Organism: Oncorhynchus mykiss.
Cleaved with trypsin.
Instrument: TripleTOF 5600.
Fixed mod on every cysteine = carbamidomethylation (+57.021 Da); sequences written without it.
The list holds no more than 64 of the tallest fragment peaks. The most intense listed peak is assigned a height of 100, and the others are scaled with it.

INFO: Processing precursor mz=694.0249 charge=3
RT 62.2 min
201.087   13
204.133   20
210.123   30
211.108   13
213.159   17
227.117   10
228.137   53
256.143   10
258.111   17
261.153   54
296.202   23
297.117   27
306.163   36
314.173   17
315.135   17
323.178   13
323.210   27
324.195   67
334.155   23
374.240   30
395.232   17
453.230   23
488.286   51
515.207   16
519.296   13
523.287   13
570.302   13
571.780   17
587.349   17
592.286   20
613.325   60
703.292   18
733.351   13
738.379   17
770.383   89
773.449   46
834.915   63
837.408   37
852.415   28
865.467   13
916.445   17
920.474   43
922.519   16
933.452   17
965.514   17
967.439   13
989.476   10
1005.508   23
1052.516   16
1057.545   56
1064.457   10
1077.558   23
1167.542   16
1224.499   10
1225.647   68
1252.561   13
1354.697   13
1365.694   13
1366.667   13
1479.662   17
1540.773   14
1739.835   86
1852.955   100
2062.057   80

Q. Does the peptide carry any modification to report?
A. Nope.

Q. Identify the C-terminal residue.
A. Residue: lysine (K).

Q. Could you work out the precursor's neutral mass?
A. A neutral mass of 2079.053 Da follows from (m/z − 1.00728) × 3.

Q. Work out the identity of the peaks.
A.
m/z 204.13: y_2
m/z 261.15: y_3
m/z 374.24: y_4
m/z 488.29: y_5
m/z 587.35: y_6
m/z 1057.55: y_9
m/z 1225.65: y_11
m/z 613.33: y_11 2+
m/z 1354.70: y_12
m/z 770.38: y_14 2+
m/z 834.92: y_15 2+
m/z 1739.84: y_16
m/z 1852.96: y_17
m/z 228.14: b_2
m/z 733.35: y_13-NH3 2+
m/z 210.12: b_2-H2O
m/z 211.11: b_2-NH3
m/z 323.21: b_3-H2O
m/z 324.20: b_3-NH3
m/z 395.23: b_4-NH3
m/z 523.29: b_5-H2O
m/z 837.41: b_8-H2O
m/z 1005.51: b_10-H2O
m/z 571.78: b_11-H2O 2+
m/z 201.09: internal AE
m/z 213.16: internal VI
m/z 314.17: internal IAE
m/z 334.16: internal FW

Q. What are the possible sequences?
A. QVIAEGQEPAHFWVNLGGK
Confidence: very high, 99%

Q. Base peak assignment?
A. Peak at m/z 1852.955, assigned y_17: the last 17 residues (IAEGQEPAHFWVNLGGK), charge 1+.